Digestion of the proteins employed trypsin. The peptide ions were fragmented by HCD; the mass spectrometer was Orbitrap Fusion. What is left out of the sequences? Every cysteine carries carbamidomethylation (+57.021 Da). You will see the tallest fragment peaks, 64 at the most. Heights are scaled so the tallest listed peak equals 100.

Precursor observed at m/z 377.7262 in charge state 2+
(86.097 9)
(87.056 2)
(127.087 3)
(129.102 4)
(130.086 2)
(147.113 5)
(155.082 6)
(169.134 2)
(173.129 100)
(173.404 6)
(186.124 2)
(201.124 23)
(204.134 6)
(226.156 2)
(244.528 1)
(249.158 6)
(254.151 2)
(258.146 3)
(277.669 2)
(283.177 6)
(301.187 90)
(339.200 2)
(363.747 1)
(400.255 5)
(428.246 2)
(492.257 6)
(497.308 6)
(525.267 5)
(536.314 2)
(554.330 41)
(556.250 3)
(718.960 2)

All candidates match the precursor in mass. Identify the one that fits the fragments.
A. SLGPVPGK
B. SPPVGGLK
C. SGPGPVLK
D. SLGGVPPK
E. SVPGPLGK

A (SLGPVPGK). Matched b and y ions by option: 10 for A, 1 for B, 1 for C, 7 for D and 2 for E.

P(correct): 99%
Explained peaks:
- imm(L/I), 86.097
- int GP-CO, 127.087
- y1-H2O, 129.102
- y1-NH3, 130.086
- y1, 147.113
- int GP, 155.082
- a2, 173.129
- y2-H2O, 186.124
- b2, 201.124
- y2, 204.134
- y5^2, 249.158
- int GPV, 254.151
- b3, 258.146
- y6^2, 277.669
- y3-H2O, 283.177
- y3, 301.187
- y4, 400.255
- y5, 497.308
- y6, 554.330